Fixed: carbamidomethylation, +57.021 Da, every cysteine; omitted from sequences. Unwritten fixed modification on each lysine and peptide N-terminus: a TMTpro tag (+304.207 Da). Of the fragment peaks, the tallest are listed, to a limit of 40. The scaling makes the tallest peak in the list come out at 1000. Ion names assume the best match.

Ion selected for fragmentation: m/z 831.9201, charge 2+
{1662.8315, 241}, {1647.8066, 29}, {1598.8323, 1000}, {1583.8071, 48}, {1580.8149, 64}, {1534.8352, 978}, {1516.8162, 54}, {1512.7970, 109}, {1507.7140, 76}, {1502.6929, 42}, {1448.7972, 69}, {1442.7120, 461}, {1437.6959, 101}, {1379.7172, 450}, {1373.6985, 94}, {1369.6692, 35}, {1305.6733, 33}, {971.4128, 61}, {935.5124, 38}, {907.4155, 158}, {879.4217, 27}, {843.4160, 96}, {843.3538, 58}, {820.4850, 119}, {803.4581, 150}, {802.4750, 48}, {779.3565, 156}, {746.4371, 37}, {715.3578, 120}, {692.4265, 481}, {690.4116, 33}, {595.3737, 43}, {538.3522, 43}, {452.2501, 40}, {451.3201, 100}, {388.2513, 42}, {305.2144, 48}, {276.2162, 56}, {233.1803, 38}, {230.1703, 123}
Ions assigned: 451.3201 [y1]; 538.3522 [y2]; 595.3737 [y3]; 692.4265 [y4]; 820.4850 [y5]; 935.5124 [y6]; 452.2501 [b1]; 843.3538 [b4]; 971.4128 [b5]; 802.4750 [y5-H2O]; 803.4581 [y5-NH3]; 779.3565 [b4-CH4SO]; 907.4155 [b5-CH4SO]; 1662.8315 [precursor]; 305.2144 [whole tag]
Rank 1: M[+15.9949]EM[+15.9949]DQPGSK (99%)
Mods: oxidation on M1 and oxidation on M3; Elemental formula: C56[13C]14H117N13[15N]4O24S2; Theoretical neutral mass: 1661.8250 Da; Error: +0.4 ppm; Cleavages seen: 7 of 8; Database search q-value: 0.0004

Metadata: Species sampled: Python bivittatus. Recorded for this sample: material: heart ventricle tissue; mixed: pooled feeding timepoints (TMT multiplex). Digestion was done with trypsin. Acquired on Q Exactive HF-X. Processing: isotope clusters collapsed and converted to charge 1; other peaks left as measured.